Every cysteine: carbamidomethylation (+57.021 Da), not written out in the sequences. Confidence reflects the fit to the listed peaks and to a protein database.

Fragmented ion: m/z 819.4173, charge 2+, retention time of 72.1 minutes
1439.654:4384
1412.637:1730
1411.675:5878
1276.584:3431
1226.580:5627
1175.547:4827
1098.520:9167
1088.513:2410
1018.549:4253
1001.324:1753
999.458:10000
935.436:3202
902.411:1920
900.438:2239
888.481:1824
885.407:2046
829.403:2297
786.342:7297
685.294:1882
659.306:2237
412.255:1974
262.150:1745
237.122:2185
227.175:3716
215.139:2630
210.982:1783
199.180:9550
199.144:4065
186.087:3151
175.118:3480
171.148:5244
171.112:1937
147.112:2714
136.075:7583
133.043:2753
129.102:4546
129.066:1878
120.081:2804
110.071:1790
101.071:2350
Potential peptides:
1. LIGQQVNVTMEYSR [99%]
Modifications: none
Molecular formula: C70H116N20O23S
Calculated monoisotopic mass: 1636.8243 Da
Error: -2.6 ppm
Matched intensity: 53%
Protein match: Ribonuclease (AXG93_1027s1120, A0A176W327)
Residues whose order the peaks leave open: G3-Q4, M10-Y12
Ions assigned: imm(Q) = 101.071, imm(Y) = 136.075, int. IG = 171.112, y1 = 175.118, int. GQ = 186.087, a2 = 199.180, b2 = 227.175, y2 = 262.150, b4 = 412.255, y5 = 685.294, y6 = 786.342, y7 = 885.407, y8 = 999.458, y9 = 1098.520, y10 = 1226.580, y12 = 1411.675

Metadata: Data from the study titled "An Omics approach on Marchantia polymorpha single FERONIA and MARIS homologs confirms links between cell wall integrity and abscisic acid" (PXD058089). The sample is from Marchantia polymorpha. Conditions of this sample: run type: fraction series; material: thallus with rhizoids; pooled conditions: Tak-1, Tak-2, Mpfer-1, Mpmri-1; extract: strong cation exchange fractionation; fraction: SCX fraction 6. Proteins were subjected to digestion with trypsin. The fragmentation method was HCD, and the measurements were made on Q Exactive Plus.